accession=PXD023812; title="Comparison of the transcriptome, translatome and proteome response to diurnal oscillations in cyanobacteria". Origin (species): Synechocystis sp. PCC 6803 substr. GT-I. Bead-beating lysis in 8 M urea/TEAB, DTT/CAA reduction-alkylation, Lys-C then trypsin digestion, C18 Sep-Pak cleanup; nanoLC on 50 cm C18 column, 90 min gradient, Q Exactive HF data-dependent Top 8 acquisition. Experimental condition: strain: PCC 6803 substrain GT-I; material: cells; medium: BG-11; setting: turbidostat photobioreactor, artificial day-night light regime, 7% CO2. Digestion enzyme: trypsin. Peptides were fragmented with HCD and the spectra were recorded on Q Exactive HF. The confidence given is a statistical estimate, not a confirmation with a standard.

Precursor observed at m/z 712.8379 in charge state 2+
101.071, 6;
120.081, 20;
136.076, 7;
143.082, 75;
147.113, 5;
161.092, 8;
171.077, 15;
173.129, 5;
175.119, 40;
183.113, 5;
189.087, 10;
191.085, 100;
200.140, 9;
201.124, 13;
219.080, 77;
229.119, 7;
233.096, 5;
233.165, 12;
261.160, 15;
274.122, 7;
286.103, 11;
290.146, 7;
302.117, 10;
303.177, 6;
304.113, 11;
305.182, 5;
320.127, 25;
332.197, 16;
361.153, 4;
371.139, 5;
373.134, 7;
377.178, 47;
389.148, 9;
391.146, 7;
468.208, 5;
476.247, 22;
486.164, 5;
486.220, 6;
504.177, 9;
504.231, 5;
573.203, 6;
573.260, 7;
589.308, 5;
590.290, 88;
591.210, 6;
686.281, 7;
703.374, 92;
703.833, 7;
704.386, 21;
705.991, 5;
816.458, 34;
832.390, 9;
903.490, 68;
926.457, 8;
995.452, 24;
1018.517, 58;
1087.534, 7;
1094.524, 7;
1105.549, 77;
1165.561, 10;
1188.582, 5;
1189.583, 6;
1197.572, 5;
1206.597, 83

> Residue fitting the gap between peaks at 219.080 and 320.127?
The gap equals 101.047 and corresponds to threonine (T), which has a residue mass of 101.048.

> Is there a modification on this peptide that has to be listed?
No, none to report.

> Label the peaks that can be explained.
191.085 is a2, 703.374 is y6, 590.290 is y5, 1206.597 is y11, 219.080 is b2, 1105.549 is y10, 903.490 is y8, 1018.517 is y9, 377.178 is y3, 175.119 is y1, 816.458 is y7, 320.127 is b3, 476.247 is y4, 171.077 is internal TS-H2O, 201.124 is internal SL, 286.103 is internal TSD-H2O, 304.113 is internal TSD, 189.087 is internal TS, 302.117 is b3-H2O, 389.148 is b4-H2O, 504.177 is b5-H2O, 161.092 is internal TS-CO, 391.146 is internal TSDS, 703.833 is prec-H2O^2, 573.260 is y5-NH3, 1087.534 is y10-H2O, 290.146 is y2, 1189.583 is y11-H2O iso1, 591.210 is b6-H2O, 1188.582 is y11-H2O, 233.096 is internal MT, 173.129 is internal SL-CO, 183.113 is internal SL-H2O

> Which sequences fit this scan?
SMTSDSLINVSDR
Posterior probability: 99%

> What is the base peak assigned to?
m/z 191.085 is a2: the first 2 residues (SM), charge 1+, minus CO.

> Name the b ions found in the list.
b2 and b3.